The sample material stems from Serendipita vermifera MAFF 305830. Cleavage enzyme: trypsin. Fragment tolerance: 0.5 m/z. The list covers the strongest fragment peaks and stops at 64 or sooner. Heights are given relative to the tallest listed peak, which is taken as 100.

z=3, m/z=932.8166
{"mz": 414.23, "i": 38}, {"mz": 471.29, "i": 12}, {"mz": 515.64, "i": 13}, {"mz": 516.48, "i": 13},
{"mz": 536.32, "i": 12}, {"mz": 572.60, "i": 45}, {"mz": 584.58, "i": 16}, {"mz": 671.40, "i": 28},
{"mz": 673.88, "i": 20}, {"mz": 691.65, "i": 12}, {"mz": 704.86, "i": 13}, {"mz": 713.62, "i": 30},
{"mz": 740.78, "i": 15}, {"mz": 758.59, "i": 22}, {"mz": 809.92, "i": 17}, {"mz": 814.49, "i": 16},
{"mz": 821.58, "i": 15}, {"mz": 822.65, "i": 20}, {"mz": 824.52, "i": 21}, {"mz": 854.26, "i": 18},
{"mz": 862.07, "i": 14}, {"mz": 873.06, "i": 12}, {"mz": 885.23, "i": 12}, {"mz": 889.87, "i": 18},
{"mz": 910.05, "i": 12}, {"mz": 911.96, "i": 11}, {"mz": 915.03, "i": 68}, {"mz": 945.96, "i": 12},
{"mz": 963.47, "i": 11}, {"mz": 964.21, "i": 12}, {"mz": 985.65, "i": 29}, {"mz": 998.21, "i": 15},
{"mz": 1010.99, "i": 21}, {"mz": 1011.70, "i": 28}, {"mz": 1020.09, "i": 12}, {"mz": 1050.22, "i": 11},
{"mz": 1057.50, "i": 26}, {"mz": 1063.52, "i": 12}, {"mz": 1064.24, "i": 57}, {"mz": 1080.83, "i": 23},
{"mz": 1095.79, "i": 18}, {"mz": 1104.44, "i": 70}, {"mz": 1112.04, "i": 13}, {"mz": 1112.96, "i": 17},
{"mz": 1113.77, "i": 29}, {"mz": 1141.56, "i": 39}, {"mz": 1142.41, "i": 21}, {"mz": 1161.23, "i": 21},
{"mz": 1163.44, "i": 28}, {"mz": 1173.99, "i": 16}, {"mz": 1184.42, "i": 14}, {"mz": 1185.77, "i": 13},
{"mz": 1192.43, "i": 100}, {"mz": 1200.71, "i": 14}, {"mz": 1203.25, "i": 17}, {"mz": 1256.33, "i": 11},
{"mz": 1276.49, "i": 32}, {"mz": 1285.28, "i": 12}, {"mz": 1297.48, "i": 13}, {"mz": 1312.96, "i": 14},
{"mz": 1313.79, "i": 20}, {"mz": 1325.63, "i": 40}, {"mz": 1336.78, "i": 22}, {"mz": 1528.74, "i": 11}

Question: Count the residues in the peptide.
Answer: The peptide is 27 residues long.

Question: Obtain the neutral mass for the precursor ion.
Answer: It comes to 2795.428 Da, via (m/z − 1.00728) × 3.

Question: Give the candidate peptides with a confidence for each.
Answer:
1. AVGKDPLTDEASQLWQGEISVGTPAVK	high

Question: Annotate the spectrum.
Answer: 414.23 y4; 471.29 b5; 572.60 y6; 671.40 y7; 713.62 b14^2; 758.59 y8; 963.47 b18^2; 1010.99 b19-H2O^2; 1020.09 b19^2; 1057.50 y11; 1063.52 b20^2; 1104.44 b21-H2O^2 or b21-NH3^2; 1112.96 b21^2; 1141.56 b22^2; 1163.44 y22^2; 1184.42 b12; 1185.77 y12; 1192.43 b23^2; 1276.49 b25^2; 1285.28 y24^2; 1313.79 y25^2; 1325.63 b26^2

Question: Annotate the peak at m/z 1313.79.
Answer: The peak at m/z 1313.79 is the ion y25^2, which here means the last 25 residues (GKDPLTDEASQLWQGEISVGTPAVK), charge 2+.

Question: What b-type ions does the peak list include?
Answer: b5, b12, b14, b18, b19, b20, b21, b22, b23, b25 and b26.